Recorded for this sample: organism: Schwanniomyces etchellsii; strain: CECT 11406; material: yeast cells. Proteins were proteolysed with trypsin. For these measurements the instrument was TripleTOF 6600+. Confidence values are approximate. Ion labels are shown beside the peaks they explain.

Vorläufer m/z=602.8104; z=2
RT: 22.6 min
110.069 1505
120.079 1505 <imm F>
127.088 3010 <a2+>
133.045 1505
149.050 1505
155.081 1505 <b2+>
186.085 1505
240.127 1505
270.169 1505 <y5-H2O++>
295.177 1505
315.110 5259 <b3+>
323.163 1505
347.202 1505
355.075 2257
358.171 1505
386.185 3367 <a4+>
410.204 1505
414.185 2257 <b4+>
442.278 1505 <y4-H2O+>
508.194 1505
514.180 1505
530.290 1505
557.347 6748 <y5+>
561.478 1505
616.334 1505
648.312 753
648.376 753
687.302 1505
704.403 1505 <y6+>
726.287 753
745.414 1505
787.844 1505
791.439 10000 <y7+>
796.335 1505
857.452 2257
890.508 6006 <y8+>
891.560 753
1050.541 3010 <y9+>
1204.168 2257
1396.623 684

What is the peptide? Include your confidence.
GPC[+57.0215]VSFPTLAR
Est. probability: 0.99
Runners-up: none

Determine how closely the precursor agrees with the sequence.
Calc. m/z 602.8108, error -0.6 ppm.

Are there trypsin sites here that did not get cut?
It has none.

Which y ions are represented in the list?
y5, y6, y7, y8 and y9.